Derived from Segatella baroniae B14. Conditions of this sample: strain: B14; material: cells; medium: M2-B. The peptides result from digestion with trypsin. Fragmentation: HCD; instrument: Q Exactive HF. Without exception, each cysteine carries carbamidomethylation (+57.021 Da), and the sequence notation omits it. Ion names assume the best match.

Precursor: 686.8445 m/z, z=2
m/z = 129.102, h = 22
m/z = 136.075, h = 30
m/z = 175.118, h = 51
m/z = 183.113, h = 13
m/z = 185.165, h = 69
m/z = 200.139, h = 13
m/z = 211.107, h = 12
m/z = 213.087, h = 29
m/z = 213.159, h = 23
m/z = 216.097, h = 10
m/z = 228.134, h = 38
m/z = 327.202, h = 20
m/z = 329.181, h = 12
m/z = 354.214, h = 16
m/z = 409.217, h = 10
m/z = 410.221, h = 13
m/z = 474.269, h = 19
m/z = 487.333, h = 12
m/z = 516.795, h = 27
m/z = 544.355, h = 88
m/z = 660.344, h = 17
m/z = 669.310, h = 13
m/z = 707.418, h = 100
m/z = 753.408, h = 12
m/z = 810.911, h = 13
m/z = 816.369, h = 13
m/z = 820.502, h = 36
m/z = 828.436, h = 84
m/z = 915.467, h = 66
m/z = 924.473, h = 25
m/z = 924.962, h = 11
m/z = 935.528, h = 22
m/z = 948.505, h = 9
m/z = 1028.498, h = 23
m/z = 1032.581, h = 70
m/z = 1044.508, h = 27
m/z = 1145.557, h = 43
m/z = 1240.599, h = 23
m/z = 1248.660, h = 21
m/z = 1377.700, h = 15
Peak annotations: y1 = 175.118, y4 = 474.269, y5 = 660.344, y7 = 828.436, y8 = 915.467, y9 = 1044.508, y10 = 1145.557, b2 = 228.134, b3 = 329.181, b2-NH3 = 211.107, a2 = 200.139
Candidate: INTESPAWAIDR [very high]
Chemical formula: C60H93N17O20
Calculated monoisotopic mass: 1371.6783 Da
Precursor error: -2.8 ppm
Share of listed intensity explained: 33%
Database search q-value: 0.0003
Protein's organism: Segatella baroniae
Precursor neutral mass: 1371.674 Da
Residues whose order the peaks leave open: I1-N2, P6-A7, A9-D11
Another precursor seems to contribute: VINLDKESEPDIYGAIKR, 3+, precursor 687.37. Ions: b2 = 213.159, b3 = 327.202, y4 = 487.333, y5 = 544.355, y6 = 707.418, y7 = 820.502, y8 = 935.528, y9 = 1032.581, b11 = 1240.599, y11 = 1248.660, y12 = 1377.700